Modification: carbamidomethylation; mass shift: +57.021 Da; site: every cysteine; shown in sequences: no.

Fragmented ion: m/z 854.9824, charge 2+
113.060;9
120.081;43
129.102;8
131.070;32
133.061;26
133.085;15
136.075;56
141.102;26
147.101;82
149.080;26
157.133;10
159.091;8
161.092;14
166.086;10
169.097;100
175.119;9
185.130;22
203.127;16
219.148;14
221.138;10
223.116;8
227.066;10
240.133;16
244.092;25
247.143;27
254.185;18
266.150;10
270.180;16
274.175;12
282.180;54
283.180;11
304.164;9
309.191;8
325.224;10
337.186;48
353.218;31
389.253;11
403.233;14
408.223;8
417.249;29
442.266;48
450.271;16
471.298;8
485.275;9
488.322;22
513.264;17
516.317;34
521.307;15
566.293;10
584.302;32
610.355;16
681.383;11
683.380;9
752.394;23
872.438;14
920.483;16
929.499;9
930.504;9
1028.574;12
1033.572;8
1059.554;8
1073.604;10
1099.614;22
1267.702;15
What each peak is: 161.092: y2 +AA, 274.175: y3 +I, 442.266: y5 +PA, 610.355: y7 +PA, 247.143: b2 +VF, 403.233: b4 +VG, 516.317: b5 +L, 929.499: b10, 1028.574: b11 +V, 1099.614: b12 +A, 1267.702: b14 +PA, 219.148: a2, 488.322: a5, 240.133: int(APA), 266.150: int(PAP), 270.180: int(VGL), 282.180: int(PAI), 304.164: int(FVG), 337.186: int(APAP), 353.218: int(APAI), 417.249: int(FVGL), 450.271: int(PAPAI), 513.264: int(PTTGGV), 521.307: int(PAPAIA), 120.081: imm(F), 930.504: b10 M+1
Sequence: VFVGLPTTGGVAPAPAIAA 0.99
Calculated monoisotopic mass: 1707.9560 Da; Backbone bonds with an ion: 9 of 18; Neutral mass: 1707.950 Da

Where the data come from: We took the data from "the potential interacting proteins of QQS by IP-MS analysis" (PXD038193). Source organism: Arabidopsis thaliana. The sample: material: anthers; time: flower stage 12-15; genotype: QQS overexpression (35S:QQS-GFP); extract: anti-GFP immunoprecipitation. For digestion, trypsin was used. Mass spectrometer: LTQ. Fragmentation method: HCD.